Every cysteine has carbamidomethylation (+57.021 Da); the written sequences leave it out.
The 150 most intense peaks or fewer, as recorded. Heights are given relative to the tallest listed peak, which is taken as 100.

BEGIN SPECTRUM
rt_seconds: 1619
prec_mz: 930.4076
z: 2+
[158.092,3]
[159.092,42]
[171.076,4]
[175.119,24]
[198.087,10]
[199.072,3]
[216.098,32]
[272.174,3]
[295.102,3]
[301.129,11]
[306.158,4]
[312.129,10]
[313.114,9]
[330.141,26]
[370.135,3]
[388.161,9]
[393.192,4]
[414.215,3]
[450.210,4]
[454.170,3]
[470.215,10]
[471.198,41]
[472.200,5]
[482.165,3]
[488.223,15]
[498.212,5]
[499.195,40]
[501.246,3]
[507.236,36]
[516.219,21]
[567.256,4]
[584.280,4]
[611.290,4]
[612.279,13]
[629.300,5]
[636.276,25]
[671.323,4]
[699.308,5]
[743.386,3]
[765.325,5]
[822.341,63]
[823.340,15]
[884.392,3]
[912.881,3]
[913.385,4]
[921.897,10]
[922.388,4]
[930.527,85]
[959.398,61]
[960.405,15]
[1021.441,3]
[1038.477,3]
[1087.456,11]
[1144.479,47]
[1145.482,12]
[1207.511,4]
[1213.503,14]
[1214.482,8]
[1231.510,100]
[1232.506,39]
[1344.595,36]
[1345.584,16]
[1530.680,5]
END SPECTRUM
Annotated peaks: y1+ = 175.119, y2+ = 306.158, y3+ = 393.192, y4+ = 450.210, y5+ = 507.236, y6+ = 636.276, y7+ = 765.325, y8+ = 822.341, y9+ = 959.398, y10+ = 1087.456, y11+ = 1144.479, y12+ = 1231.510, y13+ = 1344.595, y14+ = 1530.680, b2+ = 216.098, b3+ = 330.141, b4+ = 516.219, b5+ = 629.300, b9+ = 1038.477, y1-NH3+ = 158.092, y9-H2O++ = 471.198, y12-H2O+ = 1213.503, y12-NH3+ = 1214.482, b2-H2O+ = 198.087, b2-NH3+ = 199.072, b3-H2O+ = 312.129, b3-NH3+ = 313.114, b4-H2O+ = 498.212, b4-NH3+ = 499.195, b5-H2O+ = 611.290, b5-NH3+ = 612.279, b6-NH3+ = 699.308, b8-NH3+ = 884.392, b9-NH3+ = 1021.441, b11-NH3+ = 1207.511, a4+ = 488.223, precursor-NH3++ = 921.897, int. NW = 301.129, int. SNW = 388.161, int. NWL = 414.215, int. SNWL = 501.246, imm W = 159.092, y8+ isotope = 823.340, y9+ isotope = 960.405, y11+ isotope = 1145.482, y12+ isotope = 1232.506
Top candidate: QSNWLSGQHGEEGGSMR
Match probability: 0.99
Mods: none
Elemental formula: C75H114N26O28S
Monoisotopic mass: 1858.8017 Da
Error: -0.5 ppm
From protein: Uncharacterized protein YjeI (yjeI, P0AF70)
Species: Escherichia coli
Measured neutral mass: 1858.801 Da
Order not shown by the fragments: Q1-S2

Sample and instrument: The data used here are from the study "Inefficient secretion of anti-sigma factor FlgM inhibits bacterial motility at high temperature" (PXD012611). The sample under study is from Escherichia coli. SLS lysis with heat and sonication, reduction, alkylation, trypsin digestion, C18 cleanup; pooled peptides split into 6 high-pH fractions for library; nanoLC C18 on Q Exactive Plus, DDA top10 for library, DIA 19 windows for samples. Sample conditions: run type: fraction series; material: cells; pool: peptides of all growth temperatures (37°C and 42°C); extract: high pH reversed-phase peptide fraction. Protease for the digest: trypsin.